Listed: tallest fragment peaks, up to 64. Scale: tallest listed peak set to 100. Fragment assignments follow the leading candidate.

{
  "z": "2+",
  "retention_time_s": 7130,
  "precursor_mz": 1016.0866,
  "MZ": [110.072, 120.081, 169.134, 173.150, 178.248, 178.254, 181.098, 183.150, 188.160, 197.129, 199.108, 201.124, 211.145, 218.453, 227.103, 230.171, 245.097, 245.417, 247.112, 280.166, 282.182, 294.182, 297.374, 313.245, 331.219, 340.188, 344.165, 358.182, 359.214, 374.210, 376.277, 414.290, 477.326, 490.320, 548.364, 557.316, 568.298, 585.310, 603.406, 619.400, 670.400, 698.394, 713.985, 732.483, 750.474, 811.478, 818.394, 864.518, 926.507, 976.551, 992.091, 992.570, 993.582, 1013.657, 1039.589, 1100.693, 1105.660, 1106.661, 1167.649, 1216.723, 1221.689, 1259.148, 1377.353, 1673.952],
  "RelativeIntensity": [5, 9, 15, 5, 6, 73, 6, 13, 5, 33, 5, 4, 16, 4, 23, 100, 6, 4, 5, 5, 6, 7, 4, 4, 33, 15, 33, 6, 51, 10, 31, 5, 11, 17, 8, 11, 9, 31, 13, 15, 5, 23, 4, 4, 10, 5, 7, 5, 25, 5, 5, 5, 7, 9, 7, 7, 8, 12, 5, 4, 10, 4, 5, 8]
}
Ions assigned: 230.171 -> tag ion | 359.214 -> b1 | 331.219 -> a1 | 376.277 -> y1 | 585.310 -> b3 | 926.507 -> b6 | 698.394 -> b4 | 490.320 -> y2 | 340.188 -> int. PEI | 603.406 -> y3 | 557.316 -> a3 | 750.474 -> y4 | 120.081 -> immonium F | 568.298 -> int. PEIID | 1105.660 -> y7 | 1039.589 -> b7 | 864.518 -> y5 | 1167.649 -> b8 | 992.570 -> y6 | 670.400 -> a4 | 811.478 -> b5
Candidate: [TMT6plex]-EPEIIDLQNFLNK[TMT6plex] 99%
Formula: C87[13C]8H153N19[15N]2O27; Calculated monoisotopic mass: 2030.1454 Da; Precursor error: +6.5 ppm; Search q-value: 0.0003; Protein match: UDP-N-acetylglucosamine 1-carboxyvinyltransferase (murA, B8FT54); Position in protein: 190-202; Organism: Desulfitobacterium hafniense; Neutral mass: 2030.159 Da; Stretches of unproven order: P2-E3

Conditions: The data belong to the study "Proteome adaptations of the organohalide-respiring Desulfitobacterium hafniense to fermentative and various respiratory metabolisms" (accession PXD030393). Source species: Desulfitobacterium hafniense DCB-2. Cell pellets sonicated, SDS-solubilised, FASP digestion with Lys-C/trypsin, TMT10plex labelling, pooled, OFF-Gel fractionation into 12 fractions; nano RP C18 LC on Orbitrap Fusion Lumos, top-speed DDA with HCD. Conditions of this sample: strain: DCB-2; material: cells; extract: OFF-Gel peptide fraction; fraction: 01. Protease: trypsin. Which instrument and fragmentation? Orbitrap Fusion Lumos and HCD.